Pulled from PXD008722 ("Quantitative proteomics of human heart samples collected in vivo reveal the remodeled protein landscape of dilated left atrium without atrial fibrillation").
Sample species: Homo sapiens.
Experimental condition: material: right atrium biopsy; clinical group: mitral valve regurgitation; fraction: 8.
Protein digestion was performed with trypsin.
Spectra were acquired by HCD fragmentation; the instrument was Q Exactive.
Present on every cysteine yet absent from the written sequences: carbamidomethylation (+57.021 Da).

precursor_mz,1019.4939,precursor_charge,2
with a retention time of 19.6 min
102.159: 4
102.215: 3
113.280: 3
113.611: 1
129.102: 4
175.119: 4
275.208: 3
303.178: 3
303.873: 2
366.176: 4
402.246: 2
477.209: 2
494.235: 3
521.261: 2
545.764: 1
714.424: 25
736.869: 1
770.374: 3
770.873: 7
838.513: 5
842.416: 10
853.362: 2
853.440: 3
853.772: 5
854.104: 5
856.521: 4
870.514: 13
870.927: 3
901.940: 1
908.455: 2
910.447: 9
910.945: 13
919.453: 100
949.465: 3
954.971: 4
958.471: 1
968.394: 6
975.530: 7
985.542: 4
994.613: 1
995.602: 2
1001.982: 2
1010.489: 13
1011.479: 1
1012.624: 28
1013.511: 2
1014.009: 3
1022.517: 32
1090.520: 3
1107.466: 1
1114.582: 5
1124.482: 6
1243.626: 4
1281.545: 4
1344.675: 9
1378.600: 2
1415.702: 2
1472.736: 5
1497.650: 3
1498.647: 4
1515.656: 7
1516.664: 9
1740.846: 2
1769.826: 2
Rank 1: EAPGPNGATEEDGVPSKVQR
Conf.: almost certain, 99%
Competing matches: none
Theoretical neutral mass: 2036.9763 Da; Mass error: -1.5 ppm; Explained intensity: 55%; Bond coverage: 15 of 19; Taxon: Homo sapiens
Annotated peaks:
175.119 → y1
303.178 → y2
402.246 → y3
714.424 → y6
870.514 → y8
985.542 → y9
1114.582 → y10
1243.626 → y11
1344.675 → y12
1415.702 → y13
1472.736 → y14
736.869 → y14 2+
842.416 → y16 2+
1740.846 → y17
870.927 → y17 2+
919.453 → y18 2+
954.971 → y19 2+
910.447 → y18-H2O 2+
910.945 → y18-NH3 2+
1010.489 → precursor-H2O 2+
366.176 → PGPN internal
494.235 → PGPNGA internal